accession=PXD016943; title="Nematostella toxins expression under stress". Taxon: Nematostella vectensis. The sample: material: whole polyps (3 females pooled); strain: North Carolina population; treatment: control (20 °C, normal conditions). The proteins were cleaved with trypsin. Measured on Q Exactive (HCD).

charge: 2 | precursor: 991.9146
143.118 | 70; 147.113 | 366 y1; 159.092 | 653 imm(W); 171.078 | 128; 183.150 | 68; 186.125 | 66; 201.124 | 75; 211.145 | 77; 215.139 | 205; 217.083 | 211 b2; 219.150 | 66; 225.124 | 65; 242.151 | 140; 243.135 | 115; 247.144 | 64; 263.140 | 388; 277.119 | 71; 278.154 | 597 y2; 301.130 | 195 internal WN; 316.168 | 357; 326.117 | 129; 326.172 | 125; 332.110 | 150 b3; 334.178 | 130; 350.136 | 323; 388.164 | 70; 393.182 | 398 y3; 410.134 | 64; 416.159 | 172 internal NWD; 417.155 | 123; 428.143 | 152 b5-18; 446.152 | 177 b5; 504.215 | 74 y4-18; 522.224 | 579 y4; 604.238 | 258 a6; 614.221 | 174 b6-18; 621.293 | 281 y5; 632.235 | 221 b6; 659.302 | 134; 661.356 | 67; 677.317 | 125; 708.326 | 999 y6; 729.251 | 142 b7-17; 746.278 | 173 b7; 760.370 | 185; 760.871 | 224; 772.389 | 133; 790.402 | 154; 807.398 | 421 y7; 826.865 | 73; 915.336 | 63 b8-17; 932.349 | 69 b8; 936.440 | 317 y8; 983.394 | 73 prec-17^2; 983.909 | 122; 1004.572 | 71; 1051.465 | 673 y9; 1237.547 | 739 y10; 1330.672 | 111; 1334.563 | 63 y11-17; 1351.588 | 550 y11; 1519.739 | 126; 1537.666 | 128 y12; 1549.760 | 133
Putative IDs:
1. TDDGGWNWDEVSVEDMK: 99%
Modifications: none; Elemental formula: C84H119N21O33S; Bonds covered: 14 of 16; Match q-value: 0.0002; Source protein: ZU5 domain-containing protein (NEMVEDRAFT_v1g92223, A7RSW5); Protein positions: 114-130; Species: Nematostella vectensis